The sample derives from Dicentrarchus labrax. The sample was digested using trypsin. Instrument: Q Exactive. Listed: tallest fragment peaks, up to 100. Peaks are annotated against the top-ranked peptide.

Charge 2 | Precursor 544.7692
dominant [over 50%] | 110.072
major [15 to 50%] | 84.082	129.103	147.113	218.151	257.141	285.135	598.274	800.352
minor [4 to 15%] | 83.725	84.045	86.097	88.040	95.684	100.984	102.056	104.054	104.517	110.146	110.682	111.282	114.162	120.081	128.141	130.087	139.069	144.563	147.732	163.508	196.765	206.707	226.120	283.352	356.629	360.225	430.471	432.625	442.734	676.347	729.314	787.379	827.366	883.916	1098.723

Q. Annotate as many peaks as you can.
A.
y1: 147.113
y2: 218.151
y4: 360.225
y7: 676.347
b2: 285.135
b5: 598.274
b6: 729.314
b7: 800.352
y1-H2O: 129.103
y1-NH3: 130.087
y8-NH3: 787.379
a2: 257.141
Imm-Q-NH3: 84.045
Imm-K-NH3: 84.082
Imm-M: 104.054
Imm-H: 110.072
Imm-F: 120.081

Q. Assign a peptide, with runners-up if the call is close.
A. HFQNAMAAAK
Reliability: firm

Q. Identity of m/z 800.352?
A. m/z 800.352 is labelled b7, which refers to the first 7 residues (HFQNAMA), charge 1+.

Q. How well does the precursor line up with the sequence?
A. The error is +0.5 ppm relative to the theoretical m/z of 544.7689.

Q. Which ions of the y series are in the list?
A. y1, y2, y4 and y7.